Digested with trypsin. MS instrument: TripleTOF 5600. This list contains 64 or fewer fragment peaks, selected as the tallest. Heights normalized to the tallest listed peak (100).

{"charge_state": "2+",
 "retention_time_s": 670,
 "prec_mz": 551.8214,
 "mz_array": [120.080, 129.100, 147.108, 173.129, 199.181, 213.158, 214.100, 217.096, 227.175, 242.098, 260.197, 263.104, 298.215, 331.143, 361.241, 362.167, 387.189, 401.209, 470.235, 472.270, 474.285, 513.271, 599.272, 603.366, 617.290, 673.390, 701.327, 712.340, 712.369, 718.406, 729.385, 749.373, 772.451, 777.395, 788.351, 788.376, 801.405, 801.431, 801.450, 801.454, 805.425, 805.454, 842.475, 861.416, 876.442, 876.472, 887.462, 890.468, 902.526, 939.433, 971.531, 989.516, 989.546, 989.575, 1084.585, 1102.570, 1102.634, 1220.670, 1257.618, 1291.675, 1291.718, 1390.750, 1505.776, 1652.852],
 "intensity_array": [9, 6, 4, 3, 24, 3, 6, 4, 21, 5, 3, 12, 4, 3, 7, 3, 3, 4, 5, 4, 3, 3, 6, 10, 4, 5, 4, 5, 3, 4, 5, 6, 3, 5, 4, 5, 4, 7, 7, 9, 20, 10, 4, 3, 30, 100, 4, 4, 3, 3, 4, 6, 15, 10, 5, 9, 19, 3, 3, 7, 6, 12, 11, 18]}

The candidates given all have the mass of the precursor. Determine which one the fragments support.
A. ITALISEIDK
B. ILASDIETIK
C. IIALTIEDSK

Choice B (ILASDIETIK).

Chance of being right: 99%
Marked peaks:
260.197 → y2
361.241 → y3
603.366 → y5
718.406 → y6
805.425 → y7
876.472 → y8
989.546 → y9
227.175 → b2
298.215 → b3
472.270 → y4-H2O
971.531 → y9-H2O
199.181 → a2
1102.634 → p
387.189 → internal LASD